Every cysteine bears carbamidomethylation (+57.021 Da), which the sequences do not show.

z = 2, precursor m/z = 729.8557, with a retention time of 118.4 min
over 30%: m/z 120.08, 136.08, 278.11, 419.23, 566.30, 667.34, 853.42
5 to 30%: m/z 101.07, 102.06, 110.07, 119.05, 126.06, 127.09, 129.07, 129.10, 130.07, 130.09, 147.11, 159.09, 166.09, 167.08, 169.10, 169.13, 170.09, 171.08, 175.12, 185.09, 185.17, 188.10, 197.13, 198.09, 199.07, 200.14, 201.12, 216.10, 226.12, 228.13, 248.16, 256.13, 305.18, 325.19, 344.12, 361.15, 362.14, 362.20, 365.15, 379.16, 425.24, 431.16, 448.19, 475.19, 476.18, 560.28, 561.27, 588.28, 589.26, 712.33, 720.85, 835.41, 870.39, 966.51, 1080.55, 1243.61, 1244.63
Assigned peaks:
a1	101.07
imm(F)	120.08
y1-H2O	129.10
y1-NH3	130.09
imm(Y)	136.08
y1	147.11
imm(W)	159.09
a2	188.10
b2-H2O	198.09
b2-NH3	199.07
int(NL-CO)	200.14
b2	216.10
int(NL)	228.13
y2	248.16
int(YN)	278.11
y3	305.18
b3-H2O	361.15
b3-NH3	362.14
y4	362.20
int(SYN)	365.15
b3	379.16
y5	419.23
b4-H2O	475.19
b4-NH3	476.18
y6	566.30
b5-H2O	588.28
b5-NH3	589.26
y7	667.34
precursor-H2O^2	720.85
y8-H2O	835.41
y8	853.42
y9	966.51
y10	1080.55
y11	1243.61
What it could be:
#1 QSYNLWTFGGGTK (0.99)
Mods: none | Molecular formula: C67H95N17O20 | Error: +2.0 ppm | Intensity explained: 75%

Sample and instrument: For digestion, trypsin was used. The instrument in this experiment was Q Exactive HF; ions were fragmented by HCD.